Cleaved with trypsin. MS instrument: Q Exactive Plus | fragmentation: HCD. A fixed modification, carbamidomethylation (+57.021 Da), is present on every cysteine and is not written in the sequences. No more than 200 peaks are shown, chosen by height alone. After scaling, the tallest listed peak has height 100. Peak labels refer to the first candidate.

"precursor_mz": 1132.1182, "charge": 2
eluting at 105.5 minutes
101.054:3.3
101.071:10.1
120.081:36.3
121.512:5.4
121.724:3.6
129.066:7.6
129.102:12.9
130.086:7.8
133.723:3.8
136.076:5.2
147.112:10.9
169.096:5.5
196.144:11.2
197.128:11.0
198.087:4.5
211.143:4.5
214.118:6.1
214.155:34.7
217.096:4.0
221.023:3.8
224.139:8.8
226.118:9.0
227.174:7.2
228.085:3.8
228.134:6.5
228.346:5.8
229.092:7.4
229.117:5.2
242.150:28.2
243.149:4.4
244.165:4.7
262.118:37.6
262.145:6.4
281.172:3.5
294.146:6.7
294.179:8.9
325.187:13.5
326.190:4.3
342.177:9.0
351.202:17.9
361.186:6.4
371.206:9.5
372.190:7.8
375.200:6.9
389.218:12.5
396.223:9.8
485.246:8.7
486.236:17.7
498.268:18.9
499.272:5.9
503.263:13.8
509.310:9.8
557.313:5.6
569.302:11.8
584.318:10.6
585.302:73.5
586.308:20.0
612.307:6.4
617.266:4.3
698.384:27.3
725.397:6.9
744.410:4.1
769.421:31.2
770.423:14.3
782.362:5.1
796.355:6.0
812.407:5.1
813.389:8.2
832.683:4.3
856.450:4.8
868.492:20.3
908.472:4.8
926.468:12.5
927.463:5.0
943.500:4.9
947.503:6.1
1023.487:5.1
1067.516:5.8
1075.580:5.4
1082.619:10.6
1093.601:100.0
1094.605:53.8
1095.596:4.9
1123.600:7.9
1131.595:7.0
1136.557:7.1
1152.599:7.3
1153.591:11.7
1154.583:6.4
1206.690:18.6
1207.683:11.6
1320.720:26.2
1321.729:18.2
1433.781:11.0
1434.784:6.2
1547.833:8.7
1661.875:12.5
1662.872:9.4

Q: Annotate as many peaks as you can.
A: 147.112 -> y1 +K, 294.179 -> y2 +F, 351.202 -> y3 +G, 498.268 -> y4 +F, 585.302 -> y5 +S, 698.384 -> y6 +L, 769.421 -> y7 +A, 868.492 -> y8 +V, 1093.601 -> y10 +PQ, 1206.690 -> y11 +L, 1320.720 -> y12 +N, 242.150 -> b2 +QI, 389.218 -> b3 +F, 503.263 -> b4 +N, 943.500 -> b8, 129.102 -> y1-H2O, 130.086 -> y1-NH3, 1075.580 -> y10-H2O, 224.139 -> b2-H2O, 371.206 -> b3-H2O, 372.190 -> b3-NH3, 485.246 -> b4-H2O, 486.236 -> b4-NH3, 584.318 -> b5-H2O, 812.407 -> b7-H2O, 813.389 -> b7-NH3, 926.468 -> b8-NH3, 1153.591 -> b10-NH3, 101.071 -> a1, 214.155 -> a2, 1123.600 -> parent-NH3²⁺, 211.143 -> internal LP, 214.118 -> internal NV, 226.118 -> internal PQ, 228.134 -> internal NL, 229.092 -> internal NN, 262.118 -> internal FN, 325.187 -> internal NLP, 342.177 -> internal NNL, 361.186 -> internal FNV, 375.200 -> internal IFN, 396.223 -> internal PQVA, 509.310 -> internal PQVAL, 120.081 -> imm F, 326.190 -> internal NLP iso1, 499.272 -> y4 iso1, 586.308 -> y5 iso1, 770.423 -> y7 iso1, 927.463 -> b8-NH3 iso1, 1094.605 -> y10 iso1, 1207.683 -> y11 iso1, 1321.729 -> y12 iso1

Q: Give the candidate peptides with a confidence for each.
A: QIFNVNNLNLPQVALSFGFK (high)

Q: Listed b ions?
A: b2, b3, b4 and b8.

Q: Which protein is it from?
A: ATP-dependent RNA helicase DDX18 (DDX18, Q9NVP1), residues 597 to 616.

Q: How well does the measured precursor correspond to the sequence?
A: The calculated m/z equals 1132.1153; accordingly, the error equals +2.5 ppm.